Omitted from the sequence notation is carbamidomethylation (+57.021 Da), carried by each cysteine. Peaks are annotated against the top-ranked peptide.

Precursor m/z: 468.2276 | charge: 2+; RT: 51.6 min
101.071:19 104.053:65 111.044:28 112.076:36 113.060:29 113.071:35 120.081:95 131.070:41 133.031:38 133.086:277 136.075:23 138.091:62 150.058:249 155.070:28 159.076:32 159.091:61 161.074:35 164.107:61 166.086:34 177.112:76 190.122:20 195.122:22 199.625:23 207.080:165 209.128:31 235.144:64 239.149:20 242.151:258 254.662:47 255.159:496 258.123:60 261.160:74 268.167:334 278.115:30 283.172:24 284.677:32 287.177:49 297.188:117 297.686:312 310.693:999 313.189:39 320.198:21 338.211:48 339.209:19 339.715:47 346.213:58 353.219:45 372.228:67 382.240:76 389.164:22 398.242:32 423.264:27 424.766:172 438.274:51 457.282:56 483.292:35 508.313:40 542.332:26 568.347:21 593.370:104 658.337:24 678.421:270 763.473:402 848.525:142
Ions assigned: 150.058: y1, 207.080: y2, 104.053: Imm-M, 159.091: Imm-W, 258.123: b2, 278.115: y3, 658.337: b6, 389.164: b3
Best hit: WAMLGVAGM (tentative, 60%); other (tentative, 40%)

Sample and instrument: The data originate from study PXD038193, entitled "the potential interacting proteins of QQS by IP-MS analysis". The sample was obtained from Arabidopsis thaliana. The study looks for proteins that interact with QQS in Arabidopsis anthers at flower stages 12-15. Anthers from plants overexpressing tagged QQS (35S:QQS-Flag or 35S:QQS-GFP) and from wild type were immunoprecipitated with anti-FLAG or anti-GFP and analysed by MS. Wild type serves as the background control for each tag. Experimental condition: material: anthers; time: flower stage 12-15; genotype: QQS overexpression (35S:QQS-GFP); extract: anti-GFP immunoprecipitation. Enzymatic digestion was performed using trypsin. The spectra come from LTQ, and fragmentation was by HCD.